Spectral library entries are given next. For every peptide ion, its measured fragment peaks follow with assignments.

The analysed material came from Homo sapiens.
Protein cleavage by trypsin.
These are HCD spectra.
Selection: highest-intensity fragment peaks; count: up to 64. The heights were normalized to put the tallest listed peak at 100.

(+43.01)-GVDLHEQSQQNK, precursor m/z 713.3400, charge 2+
129.10 100 y1-H2O
130.09 20 y1-NH3
147.11 33 y1
157.10 14
172.11 11 a2
175.12 12
200.10 29 b2
209.09 17
215.10 9 VD internal
216.10 12 QS internal
223.16 9 LH-CO internal
226.12 34
239.11 10 HE-CO internal
240.10 10
244.13 18 y2-NH3
251.15 21 LH internal
261.16 57 y2
267.11 18 HE internal
272.12 43
315.13 72 b3
327.13 9
337.15 15
354.18 11
355.16 9
366.18 13 DLH internal
371.20 16 y3-H2O
372.19 25 y3-NH3
377.16 10 HEQ-H2O internal
389.21 17 y3
395.17 11 HEQ internal
400.22 9 a4
428.21 12 b4
491.22 17 y8-NH3++
494.27 11
499.74 54 y8++
522.27 18
537.28 16 a5
556.28 15 y9++
565.27 36 b5
604.31 29 y5
610.26 10
651.31 19
691.84 19
694.32 27 b6
698.31 9
704.83 9 p-NH3++
705.33 11 p-NH3++ isotope
715.34 19 y6-NH3
732.37 22 y6
738.32 9
779.37 16
814.42 9
822.37 21 b7
843.40 13 y7-H2O
861.41 64 y7
866.41 9
891.40 13 b8-H2O
909.41 16 b8
981.44 14 y8-NH3
994.46 9
998.47 59 y8
1020.45 10
1026.50 10
1037.47 15 b9
Chance of being right: 0.99

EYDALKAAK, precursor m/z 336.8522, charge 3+
102.06 7 a1
104.07 3
107.05 4
110.07 8
119.05 5
120.08 19
122.08 15
129.10 61 y1-H2O
130.09 20 y1-NH3
136.08 100 imm Y
137.10 20
137.12 32
143.12 17
147.11 26 y1
153.07 3
155.13 33
157.13 13
159.08 16
159.09 15
170.06 5
175.12 3
185.13 4
187.07 8
199.18 32
200.14 4 y2-H2O
200.63 4 y4-NH3++
202.09 10
218.15 8 y2
223.11 7
233.09 3
242.19 3
247.11 49
248.15 5
249.12 3
249.16 8
251.10 10
258.14 3
265.12 14 a2
265.69 4 y5++
266.16 22
271.18 3 y3-H2O
275.10 7 b2-H2O
277.15 5
279.10 4
284.17 18
289.19 19 y3
293.11 5 b2
299.17 3
301.20 8 y6++
310.18 4
325.65 3
341.21 7
358.72 7 y7++
390.13 6 b3-H2O
395.20 3
399.27 3 y4-H2O
417.28 13 y4
447.23 27
513.24 4
530.37 9 y5
557.28 6
560.32 12
601.41 3
716.43 3 y7
Chance of being right: 0.99

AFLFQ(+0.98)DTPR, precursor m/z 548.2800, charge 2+
191.09 3
191.12 66 a2
205.07 3
218.01 3
219.11 55 b2
226.12 4
233.16 17 FL-CO internal
235.12 5
249.10 4
255.15 4 y2-NH3
261.16 9 FL internal
272.17 6 y2
332.20 15 b3
332.89 3
373.22 21 y3
443.42 4
470.23 5 y4-H2O
488.25 25 y4
490.26 5
589.33 6
599.28 6 y5-H2O
616.30 20
617.29 52 y5
763.37 24
764.36 100 y6
876.46 6
877.44 73 y7
1048.12 4
1106.93 4
1116.20 4
Chance of being right: 0.99